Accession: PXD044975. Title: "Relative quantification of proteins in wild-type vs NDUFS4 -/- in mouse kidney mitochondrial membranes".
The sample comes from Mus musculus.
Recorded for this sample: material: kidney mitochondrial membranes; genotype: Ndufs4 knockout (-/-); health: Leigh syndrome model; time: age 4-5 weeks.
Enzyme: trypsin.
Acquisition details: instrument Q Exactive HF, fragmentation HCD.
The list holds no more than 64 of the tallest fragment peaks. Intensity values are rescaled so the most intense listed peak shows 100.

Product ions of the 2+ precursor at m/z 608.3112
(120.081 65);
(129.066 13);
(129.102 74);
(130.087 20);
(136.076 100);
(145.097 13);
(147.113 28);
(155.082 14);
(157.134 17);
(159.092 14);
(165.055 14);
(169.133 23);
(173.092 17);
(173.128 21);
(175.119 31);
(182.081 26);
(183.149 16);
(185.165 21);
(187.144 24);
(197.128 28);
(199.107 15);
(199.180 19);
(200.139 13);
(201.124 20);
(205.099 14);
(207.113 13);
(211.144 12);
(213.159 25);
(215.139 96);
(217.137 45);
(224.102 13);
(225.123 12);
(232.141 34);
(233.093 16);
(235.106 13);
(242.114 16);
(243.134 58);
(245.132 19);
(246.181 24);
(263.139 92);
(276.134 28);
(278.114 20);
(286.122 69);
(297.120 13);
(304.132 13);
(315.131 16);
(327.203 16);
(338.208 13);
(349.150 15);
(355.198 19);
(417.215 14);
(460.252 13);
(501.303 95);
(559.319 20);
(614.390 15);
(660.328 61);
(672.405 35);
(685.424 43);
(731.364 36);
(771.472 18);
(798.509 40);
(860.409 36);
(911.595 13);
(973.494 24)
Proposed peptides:
1) EIIEAPMAWR - 99%
Modified residues: none; Chemical formula: C55H86N14O15S; Theoretical neutral mass: 1214.6118 Da; Error: -3.2 ppm; Intensity explained: 21%; Bond coverage: 5 of 9; Source protein: Glycine amidinotransferase, mitochondrial (Gatm, Q9D964); Residues: 178-187; Organism: Mus musculus; Cleavage: one end was not made by the enzyme
Interpreted peaks:
(120.081 65) = none;
(129.066 13) = none;
(129.102 74) = none;
(130.087 20) = none;
(136.076 100) = none;
(145.097 13) = none;
(147.113 28) = none;
(155.082 14) = none;
(157.134 17) = none;
(159.092 14) = imm W;
(165.055 14) = none;
(169.133 23) = none;
(173.092 17) = none;
(173.128 21) = none;
(175.119 31) = y1;
(182.081 26) = none;
(183.149 16) = none;
(185.165 21) = none;
(187.144 24) = none;
(197.128 28) = none;
(199.107 15) = none;
(199.180 19) = none;
(200.139 13) = none;
(201.124 20) = none;
(205.099 14) = none;
(207.113 13) = none;
(211.144 12) = none;
(213.159 25) = none;
(215.139 96) = a2;
(217.137 45) = none;
(224.102 13) = none;
(225.123 12) = b2-H2O;
(232.141 34) = none;
(233.093 16) = none;
(235.106 13) = none;
(242.114 16) = none;
(243.134 58) = b2;
(245.132 19) = none;
(246.181 24) = none;
(263.139 92) = none;
(276.134 28) = none;
(278.114 20) = none;
(286.122 69) = none;
(297.120 13) = none;
(304.132 13) = none;
(315.131 16) = none;
(327.203 16) = none;
(338.208 13) = b3-H2O;
(349.150 15) = none;
(355.198 19) = none;
(417.215 14) = none;
(460.252 13) = none;
(501.303 95) = none;
(559.319 20) = none;
(614.390 15) = none;
(660.328 61) = y5;
(672.405 35) = none;
(685.424 43) = none;
(731.364 36) = y6;
(771.472 18) = none;
(798.509 40) = none;
(860.409 36) = y7;
(911.595 13) = none;
(973.494 24) = y8